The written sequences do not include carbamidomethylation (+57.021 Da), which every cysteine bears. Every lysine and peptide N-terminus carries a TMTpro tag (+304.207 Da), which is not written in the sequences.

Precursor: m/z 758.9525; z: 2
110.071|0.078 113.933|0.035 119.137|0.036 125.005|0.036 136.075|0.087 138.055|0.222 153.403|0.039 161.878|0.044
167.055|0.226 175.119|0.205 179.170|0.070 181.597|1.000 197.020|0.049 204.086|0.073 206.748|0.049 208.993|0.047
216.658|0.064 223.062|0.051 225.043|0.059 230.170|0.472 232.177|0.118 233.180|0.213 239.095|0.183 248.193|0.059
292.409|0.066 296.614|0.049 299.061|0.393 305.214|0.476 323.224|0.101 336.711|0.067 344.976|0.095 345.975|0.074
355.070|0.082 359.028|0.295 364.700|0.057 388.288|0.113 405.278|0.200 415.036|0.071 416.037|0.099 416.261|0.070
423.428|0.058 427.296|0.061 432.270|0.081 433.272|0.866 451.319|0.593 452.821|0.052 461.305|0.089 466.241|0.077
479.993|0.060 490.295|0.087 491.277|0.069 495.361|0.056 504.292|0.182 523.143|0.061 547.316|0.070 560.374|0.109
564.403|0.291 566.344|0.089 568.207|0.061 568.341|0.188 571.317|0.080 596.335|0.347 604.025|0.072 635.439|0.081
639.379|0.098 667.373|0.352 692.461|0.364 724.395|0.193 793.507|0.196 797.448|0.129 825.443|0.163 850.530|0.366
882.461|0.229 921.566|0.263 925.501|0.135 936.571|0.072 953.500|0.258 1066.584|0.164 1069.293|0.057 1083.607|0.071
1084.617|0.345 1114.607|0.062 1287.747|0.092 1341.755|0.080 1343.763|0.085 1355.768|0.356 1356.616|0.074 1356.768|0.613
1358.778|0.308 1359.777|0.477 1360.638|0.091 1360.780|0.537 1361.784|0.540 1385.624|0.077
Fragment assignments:
451.32 → y1 +K
564.40 → y2 +L
635.44 → y3 +A
692.46 → y4 +G
793.51 → y5 +T
850.53 → y6 +G
921.57 → y7 +A
433.27 → b1 +Q
596.34 → b2 +Y
667.37 → b3 +A
724.40 → b4 +G
825.44 → b5 +T
882.46 → b6 +G
953.50 → b7 +A
1066.58 → b8 +L
405.28 → a1
568.34 → a2
639.38 → a3
797.45 → a5
925.50 → a7
136.08 → immonium Y
305.21 → tag ion
Proposed peptide: QYAGTGALK
Confidence in the match: very strong, 99%
Formula: C56[13C]14H115N13[15N]4O19
Precursor error: -0.1 ppm
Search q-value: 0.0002
Protein: Phosphatidylinositol-3-phosphatase SAC1 (Sacm1l, Q9EP69)
Position in protein: 448-456
Taxon: Mus musculus
Neutral mass: 1515.890 Da
Residues whose order the peaks leave open: none

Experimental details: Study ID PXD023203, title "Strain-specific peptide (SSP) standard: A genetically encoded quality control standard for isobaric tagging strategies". Source species: Mus musculus. Conditions of this sample: material: liver; mixed channels: liver from 8 mouse strains (129S1/SvImJ, A/J, C57BL/6J, CAST/EiJ, NOD/ShiLtJ, NZO/HlLtJ, PWK/PhJ, WSB/EiJ). Digested with trypsin. How were the spectra acquired? On Orbitrap Eclipse, using HCD.